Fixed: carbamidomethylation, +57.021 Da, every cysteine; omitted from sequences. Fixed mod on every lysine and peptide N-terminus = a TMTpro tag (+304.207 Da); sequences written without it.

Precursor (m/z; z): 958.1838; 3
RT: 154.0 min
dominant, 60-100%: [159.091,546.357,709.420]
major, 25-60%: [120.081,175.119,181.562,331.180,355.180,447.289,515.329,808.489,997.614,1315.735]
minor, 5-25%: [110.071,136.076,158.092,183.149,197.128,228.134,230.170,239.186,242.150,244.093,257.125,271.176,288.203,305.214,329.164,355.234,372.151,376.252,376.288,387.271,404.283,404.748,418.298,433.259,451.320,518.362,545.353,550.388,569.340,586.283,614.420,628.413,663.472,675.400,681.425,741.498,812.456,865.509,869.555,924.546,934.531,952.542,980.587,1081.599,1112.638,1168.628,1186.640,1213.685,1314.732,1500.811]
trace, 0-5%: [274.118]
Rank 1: AAVYVGSFSWWTTDQQLIQVIR 99%
Molecular formula: C128[13C]7H203N31[15N]2O36
Calculated mass: 2871.5244 Da
Precursor mass error: +1.8 ppm
Bonds covered: 20 of 21
Taxon: Homo sapiens
Peak assignments: y1 = 175.119; y2 = 288.203; y3 = 387.271; y4 = 515.329; y5 = 628.413; y6 = 741.498; y7 = 869.555; y8 = 997.614; y9 = 1112.638; y10 = 1213.685; y11 = 1314.732; y12 = 1500.811; b1 = 376.252; b2 = 447.289; b3 = 546.357; b4 = 709.420; b5 = 808.489; b6 = 865.509; b7 = 952.542; b9 = 1186.640; y1-NH3 = 158.092; y2-NH3 = 271.176; y8-NH3 = 980.587; b7-H2O = 934.531; b8-H2O = 1081.599; b9-H2O = 1168.628; a3 = 518.362; a4 = 681.425; a7 = 924.546; int(QV) = 228.134; int(QL) = 242.150; int(DQ) = 244.093; int(QQ) = 257.125; int(SW) = 274.118; int(QLI) = 355.234; int(DQQ) = 372.151; imm F = 120.081; imm Y = 136.076; imm W = 159.091; tag ion = 305.214; y11 M+1 = 1315.735

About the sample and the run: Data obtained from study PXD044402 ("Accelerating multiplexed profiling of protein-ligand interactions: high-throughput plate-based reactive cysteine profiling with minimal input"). The specimen is from Homo sapiens. Proteolysis was carried out with trypsin. MS/MS on Orbitrap Eclipse, fragmentation by HCD.